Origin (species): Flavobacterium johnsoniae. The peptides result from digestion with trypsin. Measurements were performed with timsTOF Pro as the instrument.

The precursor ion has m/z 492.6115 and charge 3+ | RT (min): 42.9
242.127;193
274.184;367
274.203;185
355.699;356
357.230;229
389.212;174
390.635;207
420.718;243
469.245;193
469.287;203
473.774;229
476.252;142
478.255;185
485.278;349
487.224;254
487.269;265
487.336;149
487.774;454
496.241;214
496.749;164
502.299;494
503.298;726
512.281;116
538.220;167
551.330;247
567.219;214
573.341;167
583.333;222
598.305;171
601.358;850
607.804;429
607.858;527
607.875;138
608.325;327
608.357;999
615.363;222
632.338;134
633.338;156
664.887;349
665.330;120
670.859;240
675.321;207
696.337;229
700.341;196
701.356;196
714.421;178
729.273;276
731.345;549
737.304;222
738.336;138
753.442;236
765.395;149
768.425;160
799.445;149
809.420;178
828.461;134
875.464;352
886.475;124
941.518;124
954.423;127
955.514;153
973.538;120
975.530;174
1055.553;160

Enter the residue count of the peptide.
The peptide is 12 residues long.

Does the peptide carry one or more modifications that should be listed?
No, nothing to report.

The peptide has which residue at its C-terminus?
R, that is, arginine.

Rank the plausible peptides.
#1 FNIKEDKVIDVR [0.99]

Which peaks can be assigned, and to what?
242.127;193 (none)
274.184;367 (y2+)
274.203;185 (none)
355.699;356 (none)
357.230;229 (none)
389.212;174 (y3+)
390.635;207 (none)
420.718;243 (none)
469.245;193 (none)
469.287;203 (none)
473.774;229 (none)
476.252;142 (none)
478.255;185 (y8-H2O++)
485.278;349 (b4-H2O+)
487.224;254 (none)
487.269;265 (y8++)
487.336;149 (none)
487.774;454 (b8++)
496.241;214 (none)
496.749;164 (none)
502.299;494 (y4+)
503.298;726 (b4+)
512.281;116 (none)
538.220;167 (none)
551.330;247 (none)
567.219;214 (none)
573.341;167 (none)
583.333;222 (none)
598.305;171 (none)
601.358;850 (y5+)
607.804;429 (none)
607.858;527 (y10++)
607.875;138 (none)
608.325;327 (none)
608.357;999 (none)
615.363;222 (none)
632.338;134 (b5+)
633.338;156 (none)
664.887;349 (y11++)
665.330;120 (none)
670.859;240 (none)
675.321;207 (none)
696.337;229 (none)
700.341;196 (none)
701.356;196 (none)
714.421;178 (none)
729.273;276 (none)
731.345;549 (none)
737.304;222 (none)
738.336;138 (none)
753.442;236 (none)
765.395;149 (none)
768.425;160 (none)
799.445;149 (none)
809.420;178 (none)
828.461;134 (none)
875.464;352 (b7+)
886.475;124 (none)
941.518;124 (none)
954.423;127 (none)
955.514;153 (y8-H2O+)
973.538;120 (y8+)
975.530;174 (none)
1055.553;160 (none)